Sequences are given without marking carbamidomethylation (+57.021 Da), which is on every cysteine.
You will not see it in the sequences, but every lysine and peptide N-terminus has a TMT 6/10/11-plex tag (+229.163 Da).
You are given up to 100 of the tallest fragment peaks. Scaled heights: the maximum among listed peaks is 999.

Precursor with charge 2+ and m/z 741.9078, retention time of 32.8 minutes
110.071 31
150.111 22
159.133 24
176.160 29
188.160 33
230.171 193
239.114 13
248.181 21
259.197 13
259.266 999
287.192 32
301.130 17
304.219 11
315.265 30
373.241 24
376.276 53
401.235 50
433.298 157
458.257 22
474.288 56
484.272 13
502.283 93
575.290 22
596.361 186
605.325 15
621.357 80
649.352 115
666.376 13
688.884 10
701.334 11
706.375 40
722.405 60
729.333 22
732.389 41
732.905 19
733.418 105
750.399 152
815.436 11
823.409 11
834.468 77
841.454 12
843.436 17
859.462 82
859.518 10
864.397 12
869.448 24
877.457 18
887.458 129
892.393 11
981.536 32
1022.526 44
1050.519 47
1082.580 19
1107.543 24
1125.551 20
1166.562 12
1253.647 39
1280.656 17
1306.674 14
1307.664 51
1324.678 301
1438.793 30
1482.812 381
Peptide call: GNTFTHYGK (0.99)
Mods: only the fixed ones; Molecular formula: C62[13C]8H105N15[15N]2O18; Theoretical neutral mass: 1481.8033 Da; Matched intensity: 55%; Bonds covered: 8 of 8; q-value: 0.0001; Taxon: Bacillus subtilis; Observed mass: 1481.801 Da; Order taken from the database: none
Peaks accounted for:
p: 1482.812
tag ion: 230.171
y3: 596.361
y2: 433.298
b5: 750.399
b6: 887.458
b4: 649.352
y4: 733.418
b3: 502.283
a6: 859.462
a4: 621.357
y5: 834.468
a5: 722.405
a3: 474.288
y1: 376.276
b2: 401.235
b7: 1050.519
a7: 1022.526
b5-H2O: 732.389
b1: 287.192
y6: 981.536
Imm-H: 110.071
a2: 373.241
b8: 1107.543
b6-H2O: 869.448
p-H2O 2+: 732.905
y7: 1082.580
b3-H2O: 484.272
a1: 259.197

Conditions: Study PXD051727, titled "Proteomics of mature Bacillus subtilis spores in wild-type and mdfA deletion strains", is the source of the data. The sample under study is from Bacillus subtilis PY79. Sample details: strain: PY79; material: mature spores; extract: high pH reversed-phase peptide fraction; fraction: 5. Digestion was done with trypsin. Instrument: Orbitrap Fusion.